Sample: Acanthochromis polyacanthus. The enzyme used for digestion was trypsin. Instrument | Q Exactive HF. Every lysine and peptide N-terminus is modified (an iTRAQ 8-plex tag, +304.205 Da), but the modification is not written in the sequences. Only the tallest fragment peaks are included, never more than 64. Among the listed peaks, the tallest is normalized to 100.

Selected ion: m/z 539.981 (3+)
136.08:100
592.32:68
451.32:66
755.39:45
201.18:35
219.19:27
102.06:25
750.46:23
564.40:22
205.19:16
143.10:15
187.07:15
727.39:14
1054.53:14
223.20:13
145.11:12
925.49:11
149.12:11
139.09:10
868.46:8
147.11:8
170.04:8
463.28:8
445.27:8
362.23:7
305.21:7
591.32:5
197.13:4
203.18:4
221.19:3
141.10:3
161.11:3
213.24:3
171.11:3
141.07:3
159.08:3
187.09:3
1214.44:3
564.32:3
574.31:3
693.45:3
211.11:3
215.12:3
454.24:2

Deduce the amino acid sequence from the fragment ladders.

The precursor, m/z 539.981 with charge state 3+, has neutral mass 1616.921 Da.

In the y series, reading runs from the C-terminus and begins at water plus a proton (19.018):
y1 451.32: +432.30 = K(+304.21)
y2 564.40: +113.08 = L/I
y3 693.45: +129.05 = E
y4 750.46: +57.01 = G
From the last y ion up to MH+: 867.47 = an unresolved gap

The b series goes from the N-terminus, and its starting value is a proton (1.007):
b1 362.23: +361.22 = G with the terminal +304.21
b2 463.28: +101.05 = T
b3 592.32: +129.04 = E
b4 755.39: +163.07 = Y
b5 868.46: +113.07 = L/I
b6 925.49: +57.03 = G
b7 1054.53: +129.04 = E
Gap from the last b ion to MH+ - H2O: 545.39 = possibly K(+304.21) + L/I (order not shown)

The peptide GTEYLGELK is the match, with a theoretical mass of 1616.923 Da. The mass differences alone cannot distinguish L from I.

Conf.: near certain, 99%
Assigned peaks: 136.08 (immonium Y), 592.32 (b3), 451.32 (y1), 755.39 (b4), 102.06 (immonium E), 750.46 (y4), 564.40 (y2), 187.07 (internal-GE), 727.39 (a4), 1054.53 (b7), 925.49 (b6), 868.46 (b5), 463.28 (b2), 445.27 (b2-18), 362.23 (b1), 305.21 (intact tag), 171.11 (internal-LG), 159.08 (internal-GE-28), 564.32 (a3), 574.31 (b3-18), 693.45 (y3)